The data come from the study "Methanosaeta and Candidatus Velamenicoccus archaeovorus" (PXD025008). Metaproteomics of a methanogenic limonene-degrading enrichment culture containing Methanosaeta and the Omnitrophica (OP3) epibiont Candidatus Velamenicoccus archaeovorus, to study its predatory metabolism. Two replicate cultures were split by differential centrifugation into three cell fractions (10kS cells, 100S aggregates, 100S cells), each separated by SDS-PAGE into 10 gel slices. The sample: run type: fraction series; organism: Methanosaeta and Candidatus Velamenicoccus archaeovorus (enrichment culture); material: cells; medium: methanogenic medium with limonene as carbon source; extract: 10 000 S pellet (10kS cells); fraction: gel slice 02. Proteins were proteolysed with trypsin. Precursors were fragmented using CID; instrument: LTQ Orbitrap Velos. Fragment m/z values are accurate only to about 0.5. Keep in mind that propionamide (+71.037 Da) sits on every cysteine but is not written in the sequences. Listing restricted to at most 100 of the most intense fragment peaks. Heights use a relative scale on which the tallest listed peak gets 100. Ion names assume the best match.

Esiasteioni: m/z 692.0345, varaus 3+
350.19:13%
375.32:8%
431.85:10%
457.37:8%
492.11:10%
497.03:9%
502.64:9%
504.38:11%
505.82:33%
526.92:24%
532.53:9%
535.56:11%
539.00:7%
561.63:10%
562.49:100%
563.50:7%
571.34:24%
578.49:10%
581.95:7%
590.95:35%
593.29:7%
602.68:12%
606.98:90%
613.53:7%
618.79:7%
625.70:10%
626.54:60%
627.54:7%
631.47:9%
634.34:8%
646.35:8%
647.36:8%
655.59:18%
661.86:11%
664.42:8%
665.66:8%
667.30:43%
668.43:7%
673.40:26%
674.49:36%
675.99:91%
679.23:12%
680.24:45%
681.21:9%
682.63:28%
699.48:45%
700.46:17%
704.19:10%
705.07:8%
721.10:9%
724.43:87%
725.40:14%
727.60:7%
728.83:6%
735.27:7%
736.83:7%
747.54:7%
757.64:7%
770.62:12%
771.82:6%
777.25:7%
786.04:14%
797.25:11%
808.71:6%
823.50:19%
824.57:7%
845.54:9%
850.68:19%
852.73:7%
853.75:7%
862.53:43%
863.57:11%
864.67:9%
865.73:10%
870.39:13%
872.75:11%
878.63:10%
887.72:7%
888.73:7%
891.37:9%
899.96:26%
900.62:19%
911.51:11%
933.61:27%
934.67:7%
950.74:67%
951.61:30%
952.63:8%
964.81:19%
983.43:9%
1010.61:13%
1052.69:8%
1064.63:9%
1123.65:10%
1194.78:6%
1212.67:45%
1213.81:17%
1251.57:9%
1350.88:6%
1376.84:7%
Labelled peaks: 375.32 y3, 504.38 y4, 667.30 y5, 724.43 y6, 823.50 y7, 1064.63 y10, 613.53 b7, 911.51 b10, 1010.61 b11, 505.82 b11²⁺, 1123.65 b12, 562.49 b12²⁺, 590.95 b13²⁺, 1251.57 b14, 626.54 b14²⁺, 1350.88 b15, 675.99 b15²⁺, 786.04 b17²⁺, 850.68 b18²⁺, 899.96 b19²⁺, 950.74 b20²⁺, 933.61 y9-H2O, 497.03 b11-H2O²⁺, 668.43 y5 13C, 725.40 y6 13C, 934.67 y9-H2O 13C
Ranking:
* QAAVGDALANVLGAVGYEVTR [98%]
PTMs: none
Elemental formula: C90H148N26O30
Precursor error: -1.8 ppm
Matched intensity: 42%
Bonds covered: 12 of 20
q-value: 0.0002
Neutral mass: 2073.082 Da
Order not fixed by the main ion series: Q1-A7, L8-N10